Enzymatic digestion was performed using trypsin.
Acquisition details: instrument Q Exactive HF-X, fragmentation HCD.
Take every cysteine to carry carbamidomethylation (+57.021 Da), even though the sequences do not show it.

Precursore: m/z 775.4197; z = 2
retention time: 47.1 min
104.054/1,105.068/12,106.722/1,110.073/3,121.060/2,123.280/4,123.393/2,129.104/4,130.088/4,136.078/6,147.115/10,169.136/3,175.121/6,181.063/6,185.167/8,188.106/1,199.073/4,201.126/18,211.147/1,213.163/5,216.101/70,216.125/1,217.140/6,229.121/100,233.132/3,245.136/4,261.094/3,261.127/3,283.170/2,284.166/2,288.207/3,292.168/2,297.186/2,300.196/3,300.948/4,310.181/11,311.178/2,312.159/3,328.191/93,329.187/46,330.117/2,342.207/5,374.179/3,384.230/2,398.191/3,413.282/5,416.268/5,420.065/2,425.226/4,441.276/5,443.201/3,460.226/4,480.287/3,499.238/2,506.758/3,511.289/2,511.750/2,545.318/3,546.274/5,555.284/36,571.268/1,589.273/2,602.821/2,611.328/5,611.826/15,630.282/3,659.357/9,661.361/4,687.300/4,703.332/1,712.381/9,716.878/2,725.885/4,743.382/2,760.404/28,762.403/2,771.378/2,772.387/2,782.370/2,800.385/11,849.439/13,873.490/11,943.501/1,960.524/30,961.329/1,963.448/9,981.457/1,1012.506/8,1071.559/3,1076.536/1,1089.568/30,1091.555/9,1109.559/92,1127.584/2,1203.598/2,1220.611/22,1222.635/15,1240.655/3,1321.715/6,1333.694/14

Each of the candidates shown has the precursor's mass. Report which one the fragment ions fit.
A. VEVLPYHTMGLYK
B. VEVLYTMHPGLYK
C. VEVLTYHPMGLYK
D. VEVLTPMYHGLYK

Answer: A (VEVLPYHTMGLYK).

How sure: 99%
Peak labels: imm(M) at 104.05 | imm(H) at 110.07 | y1-18 at 129.10 | y1-17 at 130.09 | imm(Y) at 136.08 | y1 at 147.12 | VL-28 internal at 185.17 | a2 at 201.13 | LP internal at 211.15 | VL internal at 213.16 | b2 at 229.12 | PY-28 internal at 233.13 | PY internal at 261.13 | y2-18 at 292.17 | a3 at 300.20 | y2 at 310.18 | b3 at 328.19 | EVL internal at 342.21 | PYH internal at 398.19 | a4 at 413.28 | y7(2+) at 425.23 | b4 at 441.28 | y4 at 480.29 | PYHT internal at 499.24 | y8(2+) at 506.76 | y9-18(2+) at 546.27 | y9(2+) at 555.28 | y10-18(2+) at 602.82 | y5 at 611.33 | y10(2+) at 611.83 | PYHTM internal at 630.28 | y11(2+) at 661.36 | PYHTMG internal at 687.30 | y6 at 712.38 | y12-18(2+) at 716.88 | y12(2+) at 725.89 | y7 at 849.44 | y8 at 1012.51 | y9-18 at 1091.56 | y9 at 1109.56 | y10 at 1222.64 | b11 at 1240.66 | y11 at 1321.72
Probable second peptide in the scan: SQLMESITNEQLR (2+, m/z 774.90): y1 at 175.12 | b2 at 216.10 | y2 at 288.21 | b3 at 329.19 | y3 at 416.27 | b4 at 460.23 | b5 at 589.27 | y5 at 659.36 | y6 at 760.40 | y7 at 873.49 | y8 at 960.52 | y9 at 1089.57 | y10 at 1220.61 | y11 at 1333.69